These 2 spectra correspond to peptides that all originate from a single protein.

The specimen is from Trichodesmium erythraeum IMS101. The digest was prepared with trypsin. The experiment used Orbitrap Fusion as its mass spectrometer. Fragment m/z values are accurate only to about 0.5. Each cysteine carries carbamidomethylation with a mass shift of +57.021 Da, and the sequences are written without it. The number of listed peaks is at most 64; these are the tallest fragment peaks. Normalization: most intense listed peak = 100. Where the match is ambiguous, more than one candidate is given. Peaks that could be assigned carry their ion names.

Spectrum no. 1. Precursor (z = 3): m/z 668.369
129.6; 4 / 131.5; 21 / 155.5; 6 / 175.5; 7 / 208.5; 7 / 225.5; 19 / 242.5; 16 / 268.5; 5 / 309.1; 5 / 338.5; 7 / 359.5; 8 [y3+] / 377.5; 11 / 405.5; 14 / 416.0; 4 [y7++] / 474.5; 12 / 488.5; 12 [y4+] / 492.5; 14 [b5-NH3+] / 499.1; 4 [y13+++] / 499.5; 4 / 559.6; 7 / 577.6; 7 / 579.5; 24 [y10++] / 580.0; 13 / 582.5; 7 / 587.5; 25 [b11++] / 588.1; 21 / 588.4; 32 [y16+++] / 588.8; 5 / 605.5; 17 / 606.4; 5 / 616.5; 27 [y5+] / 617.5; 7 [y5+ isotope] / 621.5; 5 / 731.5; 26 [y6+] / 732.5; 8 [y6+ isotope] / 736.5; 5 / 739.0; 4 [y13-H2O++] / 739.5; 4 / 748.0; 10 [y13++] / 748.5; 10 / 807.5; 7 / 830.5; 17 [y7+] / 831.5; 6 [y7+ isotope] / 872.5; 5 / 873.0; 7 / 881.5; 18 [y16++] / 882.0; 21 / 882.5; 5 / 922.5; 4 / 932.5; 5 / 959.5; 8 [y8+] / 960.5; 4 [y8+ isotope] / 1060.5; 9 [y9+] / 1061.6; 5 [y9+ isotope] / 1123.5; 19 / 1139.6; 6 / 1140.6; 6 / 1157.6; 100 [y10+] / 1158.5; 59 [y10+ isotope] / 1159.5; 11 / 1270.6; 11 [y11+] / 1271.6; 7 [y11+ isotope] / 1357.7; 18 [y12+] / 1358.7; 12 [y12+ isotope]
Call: LQPGLHSIPTEVDKEIAR
Estimated confidence: secure
Close rivals: nothing close

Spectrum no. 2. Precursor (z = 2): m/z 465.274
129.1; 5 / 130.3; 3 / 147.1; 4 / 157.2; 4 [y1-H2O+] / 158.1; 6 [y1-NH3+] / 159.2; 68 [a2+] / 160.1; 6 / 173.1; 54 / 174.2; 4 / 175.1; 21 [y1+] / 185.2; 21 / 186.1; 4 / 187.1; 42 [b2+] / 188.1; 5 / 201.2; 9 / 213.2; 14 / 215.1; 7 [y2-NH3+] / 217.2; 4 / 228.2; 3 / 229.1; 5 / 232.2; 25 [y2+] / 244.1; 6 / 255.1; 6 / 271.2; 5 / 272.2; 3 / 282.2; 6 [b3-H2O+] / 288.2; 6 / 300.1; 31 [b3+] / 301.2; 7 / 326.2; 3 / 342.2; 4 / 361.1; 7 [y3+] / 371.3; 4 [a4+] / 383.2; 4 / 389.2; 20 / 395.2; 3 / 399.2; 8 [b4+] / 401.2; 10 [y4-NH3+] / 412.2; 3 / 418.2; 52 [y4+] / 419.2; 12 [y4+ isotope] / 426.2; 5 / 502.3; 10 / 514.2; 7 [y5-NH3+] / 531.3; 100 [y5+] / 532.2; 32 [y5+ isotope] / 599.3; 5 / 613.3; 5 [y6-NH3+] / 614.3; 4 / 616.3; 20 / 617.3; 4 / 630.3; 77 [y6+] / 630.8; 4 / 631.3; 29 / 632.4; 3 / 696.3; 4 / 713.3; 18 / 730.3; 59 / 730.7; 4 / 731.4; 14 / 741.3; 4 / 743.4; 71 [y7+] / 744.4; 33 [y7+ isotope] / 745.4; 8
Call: SVIVLGEGR
Estimated confidence: secure
Close rivals: nothing close

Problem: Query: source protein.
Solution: Adenosylhomocysteinase (ahcY, Q111K6).

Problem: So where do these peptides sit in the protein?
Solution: SVIVLGEGR (336-344), LQPGLHSIPTEVDKEIAR (380-397).

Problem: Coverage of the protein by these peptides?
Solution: Residue count: 27 covered of 425 total (6%).